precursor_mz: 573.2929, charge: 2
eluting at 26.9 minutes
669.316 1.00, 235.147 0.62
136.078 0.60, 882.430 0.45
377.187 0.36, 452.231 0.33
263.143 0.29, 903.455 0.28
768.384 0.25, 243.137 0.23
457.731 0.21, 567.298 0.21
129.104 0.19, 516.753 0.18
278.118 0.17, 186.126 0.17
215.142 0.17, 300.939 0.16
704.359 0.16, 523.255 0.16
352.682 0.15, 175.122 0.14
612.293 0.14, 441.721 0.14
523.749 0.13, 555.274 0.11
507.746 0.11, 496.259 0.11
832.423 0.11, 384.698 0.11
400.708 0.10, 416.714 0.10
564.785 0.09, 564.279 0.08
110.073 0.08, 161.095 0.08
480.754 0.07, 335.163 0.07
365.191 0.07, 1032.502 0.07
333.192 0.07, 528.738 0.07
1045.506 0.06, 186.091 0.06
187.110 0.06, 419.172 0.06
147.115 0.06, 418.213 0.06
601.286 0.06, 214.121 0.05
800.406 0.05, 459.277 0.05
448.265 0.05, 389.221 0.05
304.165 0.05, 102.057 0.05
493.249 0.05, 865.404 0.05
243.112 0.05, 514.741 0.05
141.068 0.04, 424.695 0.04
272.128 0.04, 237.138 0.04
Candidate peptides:
- IEAGAHAYASR (good)
Molecular formula: C49H76N16O16 | Precursor mass error: +7.6 ppm | Share of listed intensity explained: 34% | Bond coverage: 8 of 10 | Neutral mass: 1144.571 Da
Peak identities:
102.057 → imm E
110.073 → imm H
136.078 → imm Y
175.122 → y1
215.142 → a2
243.137 → b2
333.192 → y3
352.682 → y6++
416.714 → y8++
452.231 → y9++
496.259 → y4
507.746 → y10-H2O++
516.753 → y10++
564.785 → p-NH3++
567.298 → y5
704.359 → y6
832.423 → y8
903.455 → y9
1032.502 → y10

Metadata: Recorded for this sample: material: bacterial cells; medium: meat simulation medium; time: exponential growth phase. Peptides were generated by digestion with trypsin. Spectra were recorded on Q Exactive HF-X using HCD fragmentation.